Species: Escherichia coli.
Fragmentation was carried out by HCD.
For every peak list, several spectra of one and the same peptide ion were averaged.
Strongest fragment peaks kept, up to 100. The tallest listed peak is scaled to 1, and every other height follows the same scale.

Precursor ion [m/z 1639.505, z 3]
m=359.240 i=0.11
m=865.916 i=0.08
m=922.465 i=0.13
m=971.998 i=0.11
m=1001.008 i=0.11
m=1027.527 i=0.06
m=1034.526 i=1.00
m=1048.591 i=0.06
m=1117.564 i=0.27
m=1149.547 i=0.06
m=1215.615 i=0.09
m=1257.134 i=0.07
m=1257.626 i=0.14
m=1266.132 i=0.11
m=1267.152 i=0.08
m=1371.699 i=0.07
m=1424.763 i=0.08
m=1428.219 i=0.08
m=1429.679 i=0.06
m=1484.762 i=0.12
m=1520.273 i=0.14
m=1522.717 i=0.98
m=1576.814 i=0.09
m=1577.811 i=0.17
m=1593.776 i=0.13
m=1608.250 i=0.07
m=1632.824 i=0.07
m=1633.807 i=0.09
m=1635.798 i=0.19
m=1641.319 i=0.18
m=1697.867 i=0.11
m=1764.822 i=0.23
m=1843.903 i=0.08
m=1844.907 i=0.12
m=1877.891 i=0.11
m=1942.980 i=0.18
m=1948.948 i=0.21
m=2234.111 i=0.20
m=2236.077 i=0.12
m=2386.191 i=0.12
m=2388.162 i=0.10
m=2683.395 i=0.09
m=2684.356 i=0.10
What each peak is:
m/z 359.240: y3
m/z 1034.526: y9
m/z 1149.547: y10
m/z 1522.717: y13
m/z 1635.798: y14
m/z 1764.822: y15
m/z 1877.891: y16
m/z 1948.948: y17
m/z 2386.191: y21
m/z 2683.395: y24
m/z 1593.776: b14
m/z 865.916: b15²⁺
m/z 1843.903: b16
m/z 922.465: b16²⁺
m/z 1942.980: b17
m/z 971.998: b17²⁺
m/z 2234.111: b20
m/z 1117.564: b20²⁺
m/z 1215.615: b22²⁺
m/z 1266.132: b23²⁺
m/z 1428.219: b26²⁺
m/z 1484.762: b27²⁺
m/z 1520.273: b28²⁺
m/z 1576.814: b29²⁺
m/z 1641.319: b30²⁺
m/z 1697.867: b31²⁺
m/z 1027.527: b19-NH3²⁺
m/z 1257.134: b23-H2O²⁺
m/z 1257.626: b23-NH3²⁺
m/z 1632.824: b30-NH3²⁺
m/z 1633.807: precursor-NH3³⁺
m/z 1844.907: b16 13C
m/z 2684.356: y24 13C
Putative peptide: ETIELAEQVNHTEVHLVGAYPVTPINIAIELPEFDPSVYNDAIR 0.90
Matched intensity: 86% | From protein: Universal stress protein E (uspE, P0AAC0) | Position in protein: 179-222 | Protein's organism: Escherichia coli